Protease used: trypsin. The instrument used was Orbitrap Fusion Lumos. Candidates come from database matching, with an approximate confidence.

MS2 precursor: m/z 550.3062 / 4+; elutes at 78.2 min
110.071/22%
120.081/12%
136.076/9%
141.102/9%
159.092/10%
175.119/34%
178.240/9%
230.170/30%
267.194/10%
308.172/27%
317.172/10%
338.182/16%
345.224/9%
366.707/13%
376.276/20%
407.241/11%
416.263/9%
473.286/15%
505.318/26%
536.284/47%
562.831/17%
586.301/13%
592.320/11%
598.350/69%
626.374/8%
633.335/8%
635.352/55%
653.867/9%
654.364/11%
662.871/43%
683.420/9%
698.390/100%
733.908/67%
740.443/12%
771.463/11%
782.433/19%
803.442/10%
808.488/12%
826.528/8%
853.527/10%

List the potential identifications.
* GIHVEVPAAEADRLGPLQVAR: near certain, 99%

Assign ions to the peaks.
{"110.071": "immonium H", "175.119": "y_1", "308.172": "b_3", "345.224": "y_3", "366.707": "b_7²⁺", "407.241": "b_4", "473.286": "y_4", "505.318": "y_9²⁺", "536.284": "b_5", "562.831": "y_10²⁺", "598.350": "y_11²⁺", "635.352": "b_6", "653.867": "y_12-H2O²⁺", "654.364": "y_12-NH3²⁺", "662.871": "y_12²⁺", "683.420": "y_6", "698.390": "y_13²⁺", "733.908": "y_14²⁺", "740.443": "y_7", "782.433": "y_15²⁺", "803.442": "b_8", "853.527": "y_8"}

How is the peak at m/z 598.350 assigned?
For m/z 598.350, the assignment is y_11²⁺: the last 11 residues (ADRLGPLQVAR), charge 2+.

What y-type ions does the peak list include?
y1, y3, y4, y6, y7, y8, y9, y10, y11, y12, y13, y14 and y15.

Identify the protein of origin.
Electron transfer flavoprotein subunit beta (Etfb, M3VZA6), residues 86 to 106.

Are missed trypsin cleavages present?
Missed after R13; count 1.